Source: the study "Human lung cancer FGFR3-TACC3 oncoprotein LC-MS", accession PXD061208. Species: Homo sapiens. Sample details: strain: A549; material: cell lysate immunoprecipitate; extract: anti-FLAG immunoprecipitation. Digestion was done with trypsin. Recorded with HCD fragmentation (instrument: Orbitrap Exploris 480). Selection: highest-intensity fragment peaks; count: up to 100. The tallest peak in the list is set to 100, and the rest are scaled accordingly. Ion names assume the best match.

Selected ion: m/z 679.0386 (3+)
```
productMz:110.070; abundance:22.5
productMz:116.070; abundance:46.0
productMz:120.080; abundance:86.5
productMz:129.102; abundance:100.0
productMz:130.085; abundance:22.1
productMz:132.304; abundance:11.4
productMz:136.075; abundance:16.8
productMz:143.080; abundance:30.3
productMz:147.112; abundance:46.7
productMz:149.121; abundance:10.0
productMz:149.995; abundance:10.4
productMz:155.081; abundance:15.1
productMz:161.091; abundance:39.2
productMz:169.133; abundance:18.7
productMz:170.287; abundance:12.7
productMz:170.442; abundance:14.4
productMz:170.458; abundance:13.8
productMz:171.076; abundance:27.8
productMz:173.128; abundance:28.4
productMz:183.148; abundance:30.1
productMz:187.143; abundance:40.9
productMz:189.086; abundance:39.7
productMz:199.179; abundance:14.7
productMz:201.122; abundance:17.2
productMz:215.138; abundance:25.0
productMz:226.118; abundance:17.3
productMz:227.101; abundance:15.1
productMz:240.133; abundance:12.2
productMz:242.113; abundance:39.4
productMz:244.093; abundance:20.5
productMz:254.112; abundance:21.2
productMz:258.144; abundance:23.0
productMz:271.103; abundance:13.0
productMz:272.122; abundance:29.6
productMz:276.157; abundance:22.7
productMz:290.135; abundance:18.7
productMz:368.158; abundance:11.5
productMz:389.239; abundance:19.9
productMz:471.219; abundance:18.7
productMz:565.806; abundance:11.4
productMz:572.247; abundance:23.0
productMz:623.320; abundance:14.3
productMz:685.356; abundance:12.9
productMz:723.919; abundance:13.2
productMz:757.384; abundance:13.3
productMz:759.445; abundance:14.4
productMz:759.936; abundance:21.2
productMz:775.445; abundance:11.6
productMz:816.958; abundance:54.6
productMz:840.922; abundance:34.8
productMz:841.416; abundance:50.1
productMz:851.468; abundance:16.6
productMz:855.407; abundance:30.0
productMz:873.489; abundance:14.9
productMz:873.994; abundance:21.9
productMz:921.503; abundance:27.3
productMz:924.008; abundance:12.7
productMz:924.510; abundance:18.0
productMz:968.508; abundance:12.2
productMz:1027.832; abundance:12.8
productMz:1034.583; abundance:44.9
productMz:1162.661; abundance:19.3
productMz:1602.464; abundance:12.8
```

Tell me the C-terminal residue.
Residue: lysine (K).

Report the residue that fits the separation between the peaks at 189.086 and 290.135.
Gap of 101.049 observed, consistent with residue mass 101.048 for threonine (T).

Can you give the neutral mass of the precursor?
The m/z less the proton mass (1.00728), all multiplied by 3, is 2034.094 Da.

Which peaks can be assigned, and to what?
147.112 (y1 +K); 276.157 (y2 +E); 389.239 (y3 +L); 921.503 (y8); 1034.583 (y9 +L); 1162.661 (y10 +K); 723.919 (y13^2+ +GNI); 759.445 (y14^2+ +A); 816.958 (y15^2+ +D); 873.489 (y16^2+ +L); 924.008 (y17^2+ +T); 189.086 (b2 +ST); 290.135 (b3 +T); 129.102 (y1-18); 130.085 (y1-17); 258.144 (y2-18); 171.076 (b2-18); 272.122 (b3-18); 855.407 (b9-18); 161.091 (a2); 244.093 (DAG internal); 120.080 (Imm-F); 873.994 (y16^2+ M+1); 924.510 (y17^2+ M+1)

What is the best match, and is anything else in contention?
- STTLDAGNIKLAFNSLLEK (very high)

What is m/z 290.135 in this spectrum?
m/z 290.135 represents b3, namely the first 3 residues (STT), charge 1+.

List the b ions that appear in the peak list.
b2 and b3.